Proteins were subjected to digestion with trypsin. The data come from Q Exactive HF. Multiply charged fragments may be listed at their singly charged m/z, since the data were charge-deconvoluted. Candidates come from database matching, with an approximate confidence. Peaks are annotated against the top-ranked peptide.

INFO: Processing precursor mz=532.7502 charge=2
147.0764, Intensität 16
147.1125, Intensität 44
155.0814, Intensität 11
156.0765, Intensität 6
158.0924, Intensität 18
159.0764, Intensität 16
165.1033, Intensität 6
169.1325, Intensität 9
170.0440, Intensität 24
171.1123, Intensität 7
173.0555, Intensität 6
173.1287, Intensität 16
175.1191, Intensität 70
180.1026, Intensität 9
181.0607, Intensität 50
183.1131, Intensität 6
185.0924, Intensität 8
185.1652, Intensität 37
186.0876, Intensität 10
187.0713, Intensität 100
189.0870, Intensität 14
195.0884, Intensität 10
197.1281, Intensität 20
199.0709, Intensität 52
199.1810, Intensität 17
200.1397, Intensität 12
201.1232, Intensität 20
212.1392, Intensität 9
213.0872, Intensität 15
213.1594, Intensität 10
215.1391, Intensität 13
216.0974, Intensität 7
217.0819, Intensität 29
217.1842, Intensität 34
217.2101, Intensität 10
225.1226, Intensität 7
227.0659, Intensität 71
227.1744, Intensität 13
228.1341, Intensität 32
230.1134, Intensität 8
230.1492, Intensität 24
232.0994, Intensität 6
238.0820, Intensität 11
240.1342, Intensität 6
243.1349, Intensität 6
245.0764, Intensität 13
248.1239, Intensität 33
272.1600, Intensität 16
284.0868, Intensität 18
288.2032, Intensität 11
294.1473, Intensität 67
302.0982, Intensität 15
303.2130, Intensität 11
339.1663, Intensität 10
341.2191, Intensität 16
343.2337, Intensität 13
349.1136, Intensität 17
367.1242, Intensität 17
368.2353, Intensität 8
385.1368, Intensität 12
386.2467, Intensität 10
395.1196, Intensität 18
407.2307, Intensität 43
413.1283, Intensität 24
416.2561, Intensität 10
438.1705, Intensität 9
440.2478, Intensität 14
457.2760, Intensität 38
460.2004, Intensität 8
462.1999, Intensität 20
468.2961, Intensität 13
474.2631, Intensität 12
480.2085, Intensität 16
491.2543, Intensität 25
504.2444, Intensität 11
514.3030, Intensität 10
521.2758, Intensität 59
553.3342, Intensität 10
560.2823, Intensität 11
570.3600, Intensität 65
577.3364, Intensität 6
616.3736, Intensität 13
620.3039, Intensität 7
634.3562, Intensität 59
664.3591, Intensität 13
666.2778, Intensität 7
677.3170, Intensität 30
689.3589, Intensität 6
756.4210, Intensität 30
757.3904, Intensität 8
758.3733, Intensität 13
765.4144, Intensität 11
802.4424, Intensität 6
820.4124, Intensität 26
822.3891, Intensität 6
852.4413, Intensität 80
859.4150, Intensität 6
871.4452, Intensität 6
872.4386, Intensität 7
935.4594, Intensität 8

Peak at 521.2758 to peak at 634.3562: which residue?
Taking the difference yields 113.0804, in agreement with leucine or isoleucine (L/I), residue mass 113.0841.

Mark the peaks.
- b2-H2O, 227.0659
- y2, 294.1473
- y5-CH4SO, 570.3600
- y4, 521.2758
- y5, 634.3562
- y1, 147.1125
- y3, 407.2307
- y4-CH4SO, 457.2760
- y7-CH4SO, 756.4210
- a2, 217.0819
- y7, 820.4124
- y2-CH4SO, 230.1492
- b4-H2O, 413.1283
- b3-H2O, 284.0868
- internal LNL, 341.2191
- b3, 302.0982
- b2, 245.0764
- y3-CH4SO, 343.2337
- y4-NH3, 504.2444
- y8, 935.4594
- y8-CH4SO, 871.4452

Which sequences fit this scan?
1. EDGELNLM(ox)K (0.99)